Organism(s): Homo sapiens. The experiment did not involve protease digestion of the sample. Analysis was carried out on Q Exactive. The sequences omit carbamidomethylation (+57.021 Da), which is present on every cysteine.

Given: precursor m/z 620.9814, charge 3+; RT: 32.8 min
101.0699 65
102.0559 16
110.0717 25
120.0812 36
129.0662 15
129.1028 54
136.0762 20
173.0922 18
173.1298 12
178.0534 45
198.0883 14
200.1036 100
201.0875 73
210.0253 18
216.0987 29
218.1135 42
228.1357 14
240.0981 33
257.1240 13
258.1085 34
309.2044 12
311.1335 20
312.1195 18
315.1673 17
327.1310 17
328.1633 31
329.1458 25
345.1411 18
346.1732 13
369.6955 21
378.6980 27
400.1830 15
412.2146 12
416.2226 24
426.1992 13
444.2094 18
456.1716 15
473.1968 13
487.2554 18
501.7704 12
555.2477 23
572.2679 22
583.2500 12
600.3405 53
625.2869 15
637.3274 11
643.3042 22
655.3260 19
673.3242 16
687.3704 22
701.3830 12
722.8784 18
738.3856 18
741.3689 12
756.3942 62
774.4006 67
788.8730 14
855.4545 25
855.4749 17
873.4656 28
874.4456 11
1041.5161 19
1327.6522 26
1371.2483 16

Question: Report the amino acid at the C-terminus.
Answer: Residue: alanine (A).

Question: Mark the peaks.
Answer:
* 101.07 = immonium Q
* 102.06 = immonium E
* 173.09 = b2
* 200.10 = y2-H2O
* 201.09 = y2-NH3
* 218.11 = y2
* 315.17 = int. AKD
* 327.13 = int. QES-H2O
* 328.16 = y3-H2O
* 329.15 = y3-NH3
* 345.14 = int. QES
* 346.17 = y3
* 378.70 = b8-H2O++
* 400.18 = y4-NH3
* 444.21 = int. SVQE
* 473.20 = int. QESQ
* 487.26 = b5
* 600.34 = b6
* 673.32 = b13++
* 687.37 = b7
* 722.88 = b14++
* 756.39 = b8-H2O
* 774.40 = b8
* 855.45 = b9-H2O
* 873.47 = b9
* 1327.65 = b13-H2O

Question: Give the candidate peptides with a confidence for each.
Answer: TAKDALSSVQESQVAQQA
Estimated probability: 99%

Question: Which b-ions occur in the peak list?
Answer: b2, b5, b6, b7, b8, b9, b13 and b14.